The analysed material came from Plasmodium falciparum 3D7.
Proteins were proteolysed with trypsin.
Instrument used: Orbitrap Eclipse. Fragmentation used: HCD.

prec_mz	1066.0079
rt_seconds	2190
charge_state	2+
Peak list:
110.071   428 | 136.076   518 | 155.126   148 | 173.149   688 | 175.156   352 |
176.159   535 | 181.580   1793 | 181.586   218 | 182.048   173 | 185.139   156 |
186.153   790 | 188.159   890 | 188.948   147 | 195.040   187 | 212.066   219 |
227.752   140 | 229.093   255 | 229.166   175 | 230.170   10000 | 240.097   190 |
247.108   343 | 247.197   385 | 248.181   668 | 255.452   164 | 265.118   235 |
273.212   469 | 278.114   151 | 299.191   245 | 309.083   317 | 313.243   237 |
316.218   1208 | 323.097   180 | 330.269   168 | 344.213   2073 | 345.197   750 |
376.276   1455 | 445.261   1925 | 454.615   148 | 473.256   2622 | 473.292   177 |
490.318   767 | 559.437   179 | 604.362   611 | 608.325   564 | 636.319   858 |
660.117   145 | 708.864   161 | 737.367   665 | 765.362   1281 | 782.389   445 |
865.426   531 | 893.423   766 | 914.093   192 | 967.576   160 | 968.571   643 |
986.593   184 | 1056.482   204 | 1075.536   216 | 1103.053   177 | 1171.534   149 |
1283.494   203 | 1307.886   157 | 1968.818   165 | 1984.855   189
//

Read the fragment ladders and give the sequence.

Converting the precursor at m/z 1066.0079 (2+) to neutral mass gives 2130.001 Da.

Stepping through the y ions from the C-terminus, beginning from water plus a proton (19.018):
y1 376.276: +357.258 = K(+229.16)
y2 490.318: +114.042 = N
y3 604.362: +114.044 = N
y 1075.536: +471.174 = an unassigned stretch
Interval from the last y ion to the full peptide (MH+): 1055.47 = an unassigned stretch

b series, read from the N-terminus, beginning at a proton (1.007):
b1 344.213: +343.206 = N with the terminal +229.16
b2 473.256: +129.043 = E
b3 636.319: +163.063 = Y
b4 765.362: +129.043 = E
b5 893.423: +128.061 = Q
b6 1056.482: +163.059 = Y

These singly charged ions give only part of the sequence: [TMT6plex]-NEYEQY{471.174}NNK[TMT6plex].

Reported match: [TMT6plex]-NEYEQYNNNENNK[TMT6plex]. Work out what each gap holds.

471.174 Da is NNNE, whose residues add up to 471.171.
The whole peptide comes to 2130.002 Da, against 2130.001 measured.

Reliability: 99%
Interpreted peaks: [(136.076, "Y immonium"), (230.170, "tag ion"), (316.218, "a1"), (344.213, "b1"), (376.276, "y1"), (445.261, "a2"), (473.256, "b2"), (473.292, "y2-NH3"), (490.318, "y2"), (604.362, "y3"), (608.325, "a3"), (636.319, "b3"), (737.367, "a4"), (765.362, "b4"), (865.426, "a5"), (893.423, "b5"), (1056.482, "b6"), (1075.536, "y7")]